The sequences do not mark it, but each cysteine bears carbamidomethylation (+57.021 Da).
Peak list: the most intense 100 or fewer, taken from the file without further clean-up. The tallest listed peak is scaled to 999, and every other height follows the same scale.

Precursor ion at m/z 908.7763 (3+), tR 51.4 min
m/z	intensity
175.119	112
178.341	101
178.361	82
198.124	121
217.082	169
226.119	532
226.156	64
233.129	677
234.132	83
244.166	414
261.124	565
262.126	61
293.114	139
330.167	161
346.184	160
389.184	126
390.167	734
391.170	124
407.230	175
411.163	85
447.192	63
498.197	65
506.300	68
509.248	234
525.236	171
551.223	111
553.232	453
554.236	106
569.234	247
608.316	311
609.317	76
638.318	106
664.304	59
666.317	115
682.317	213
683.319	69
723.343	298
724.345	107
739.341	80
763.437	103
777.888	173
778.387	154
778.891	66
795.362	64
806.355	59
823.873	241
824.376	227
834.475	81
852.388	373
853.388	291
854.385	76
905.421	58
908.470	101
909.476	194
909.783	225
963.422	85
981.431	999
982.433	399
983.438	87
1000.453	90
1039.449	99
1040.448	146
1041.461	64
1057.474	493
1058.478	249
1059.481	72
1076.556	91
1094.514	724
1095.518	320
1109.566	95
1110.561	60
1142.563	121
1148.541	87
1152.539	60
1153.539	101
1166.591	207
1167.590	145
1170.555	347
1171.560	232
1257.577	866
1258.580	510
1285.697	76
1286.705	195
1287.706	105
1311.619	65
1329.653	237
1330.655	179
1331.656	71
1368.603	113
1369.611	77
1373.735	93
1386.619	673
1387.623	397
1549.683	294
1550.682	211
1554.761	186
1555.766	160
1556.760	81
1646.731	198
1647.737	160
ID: GTHDSAIGNFGIPQYGGSMAGTVVYPK - 0.99
Molecular formula: C121H182N32O38S
Intensity explained: 28%
Neutral mass: 2723.307 Da
Peak identities: 226.156 [y2-H2O] | 244.166 [y2] | 389.184 [internal PQY] | 407.230 [y3] | 411.163 [b4] | 498.197 [b5] | 506.300 [y4] | 551.223 [b6-H2O] | 569.234 [b6] | 664.304 [b7-H2O] | 682.317 [b7] | 683.319 [b7 13C] | 739.341 [b8] | 763.437 [y7] | 777.888 [y15++] | 778.387 [y15++ 13C] | 778.891 [y15++ 13C2] | 834.475 [y8] | 1000.453 [b10] | 1040.448 [b11-NH3] | 1057.474 [b11] | 1058.478 [b11 13C] | 1059.481 [b11 13C2] | 1109.566 [y11] | 1110.561 [y11 13C] | 1142.563 [a12] | 1152.539 [b12-H2O] | 1153.539 [b12-NH3] | 1166.591 [y12] | 1167.590 [y12 13C] | 1170.555 [b12] | 1171.560 [b12 13C] | 1329.653 [y13] | 1330.655 [y13 13C] | 1331.656 [y13 13C2] | 1554.761 [y15] | 1555.766 [y15 13C] | 1556.760 [y15 13C2]
Likely co-fragmented peptide: GIPYEYIEEDVYGNR, 2+, precursor 908.93. Ions: 175.119 [y1] | 346.184 [y3] | 509.248 [y4] | 608.316 [y5] | 723.343 [y6] | 852.388 [y7] | 981.431 [y8] | 1094.514 [b9] | 1257.577 [y10] | 1386.619 [y11] | 1549.683 [y12] | 1646.731 [y13]

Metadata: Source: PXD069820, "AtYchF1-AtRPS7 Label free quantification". The analysed material came from Arabidopsis thaliana. Sample conditions: material: whole seedlings; time: 11 days old. Proteins were subjected to digestion with trypsin. Fragmentation by HCD; spectra measured on Orbitrap Fusion Lumos.